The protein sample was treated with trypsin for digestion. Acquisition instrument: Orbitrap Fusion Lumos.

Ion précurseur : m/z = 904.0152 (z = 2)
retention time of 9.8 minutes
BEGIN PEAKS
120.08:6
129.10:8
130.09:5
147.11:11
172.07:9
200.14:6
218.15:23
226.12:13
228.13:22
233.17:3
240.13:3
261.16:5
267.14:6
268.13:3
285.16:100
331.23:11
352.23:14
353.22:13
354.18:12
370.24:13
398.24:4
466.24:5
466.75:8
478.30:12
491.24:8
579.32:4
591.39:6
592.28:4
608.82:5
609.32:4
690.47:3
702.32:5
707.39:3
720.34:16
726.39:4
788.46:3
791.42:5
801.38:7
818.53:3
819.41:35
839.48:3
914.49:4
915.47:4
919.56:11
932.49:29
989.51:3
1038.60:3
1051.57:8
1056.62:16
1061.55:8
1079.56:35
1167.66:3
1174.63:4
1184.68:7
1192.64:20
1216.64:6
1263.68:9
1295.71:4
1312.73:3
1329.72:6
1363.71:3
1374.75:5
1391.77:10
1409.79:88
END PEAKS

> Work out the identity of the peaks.
y1 = 147.11; y2 = 218.15; y3 = 331.23; y4 = 478.30; y5 = 591.39; y8 = 919.56; y9 = 1056.62; y10 = 1184.68; y11 = 1312.73; y12 = 1409.79; b2 = 228.13; b3 = 285.16; b4 = 398.24; b9 = 989.51; b11 = 1216.64; b11²⁺ = 608.82; b12 = 1329.72; y1-H2O = 129.10; y1-NH3 = 130.09; y9-H2O = 1038.60; y10-NH3 = 1167.66; y11-NH3 = 1295.71; y12-H2O = 1391.77; b3-H2O = 267.14; b3-NH3 = 268.13; a2 = 200.14; a4 = 370.24; internal NG = 172.07; internal PQ = 226.12; internal LF-CO = 233.17; internal LF = 261.16; internal PQQ = 354.18; internal HTQV = 466.24; internal PQQH = 491.24; internal PQQHT = 592.28; internal PQQHTQ = 720.34; F immonium = 120.08

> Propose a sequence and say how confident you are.
  INGIPQQHTQVLFIAK, probability 99%

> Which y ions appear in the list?
y1, y2, y3, y4, y5, y8, y9, y10, y11 and y12.

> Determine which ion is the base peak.
m/z 285.16 is identified as b3, representing the first 3 residues (ING), charge 1+.

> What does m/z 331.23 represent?
m/z 331.23 is assigned as y3, that is, the last 3 residues (IAK), charge 1+.

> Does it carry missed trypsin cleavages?
No.